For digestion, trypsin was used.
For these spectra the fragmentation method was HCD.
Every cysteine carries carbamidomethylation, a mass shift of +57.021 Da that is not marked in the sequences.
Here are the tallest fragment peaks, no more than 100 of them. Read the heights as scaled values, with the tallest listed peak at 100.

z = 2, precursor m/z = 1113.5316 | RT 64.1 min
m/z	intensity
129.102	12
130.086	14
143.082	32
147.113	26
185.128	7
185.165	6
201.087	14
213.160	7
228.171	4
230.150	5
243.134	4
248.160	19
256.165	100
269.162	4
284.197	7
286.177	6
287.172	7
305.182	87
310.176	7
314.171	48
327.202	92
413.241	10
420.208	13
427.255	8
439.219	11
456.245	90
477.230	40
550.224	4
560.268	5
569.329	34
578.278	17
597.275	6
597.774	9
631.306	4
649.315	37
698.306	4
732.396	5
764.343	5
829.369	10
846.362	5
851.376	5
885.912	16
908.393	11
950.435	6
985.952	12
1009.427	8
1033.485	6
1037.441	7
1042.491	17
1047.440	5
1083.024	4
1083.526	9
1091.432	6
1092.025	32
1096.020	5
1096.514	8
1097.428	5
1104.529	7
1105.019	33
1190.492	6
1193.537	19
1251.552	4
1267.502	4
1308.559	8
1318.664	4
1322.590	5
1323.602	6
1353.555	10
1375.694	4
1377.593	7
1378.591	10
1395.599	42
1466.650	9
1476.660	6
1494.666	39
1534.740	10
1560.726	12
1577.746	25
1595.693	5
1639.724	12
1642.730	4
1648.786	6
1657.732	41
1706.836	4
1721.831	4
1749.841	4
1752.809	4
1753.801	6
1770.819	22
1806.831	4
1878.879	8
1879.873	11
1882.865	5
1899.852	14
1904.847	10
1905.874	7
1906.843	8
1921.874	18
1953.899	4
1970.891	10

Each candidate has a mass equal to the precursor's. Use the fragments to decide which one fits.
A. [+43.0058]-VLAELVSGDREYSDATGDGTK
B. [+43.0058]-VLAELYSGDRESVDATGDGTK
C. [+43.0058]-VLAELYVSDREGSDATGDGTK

Candidate C. Matched b and y ions: 29 for A, 29 for B and 38 for C.

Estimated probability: 0.99
Fragment annotation:
b2: 256.165
b3: 327.202
b4: 456.245
y3: 305.182
int. LAE: 314.171
y14: 1395.599
y16: 1657.732
y5: 477.230
y15: 1494.666
y7: 649.315
b5: 569.329
parent-NH3^2: 1105.019
b1: 143.082
y1: 147.113
b14: 1577.746
y17: 1770.819
y12: 1193.537
y2: 248.160
b18: 1921.874
y20^2: 1042.491
y6: 578.278
y17^2: 885.912
y18: 1899.852
y1-NH3: 130.086
int. AE: 201.087
y4: 420.208
y1-H2O: 129.102
y19^2: 985.952
b14-NH3: 1560.726
y16-H2O: 1639.724
y10: 908.393
y14-H2O isotope: 1378.591
y16^2: 829.369
y19: 1970.891
b18-NH3: 1904.847
y13: 1308.559
int. LAEL: 427.255
y11: 1037.441
y14-H2O: 1377.593
parent-H2O^2: 1104.529
int. LA: 185.128
y3-H2O: 287.172
y20-H2O^2: 1033.485
b15: 1648.786
y17-NH3: 1753.801
y18^2: 950.435
y15-H2O: 1476.660
y12^2: 597.275
y6-H2O: 560.268
y2-H2O: 230.150
b6: 732.396
y8: 764.343
y9: 851.376
b16: 1749.841
y14^2: 698.306
y17-H2O: 1752.809
a16: 1721.831
b12: 1375.694
b11: 1318.664
y7-H2O: 631.306
int. EL: 243.134
a2: 228.171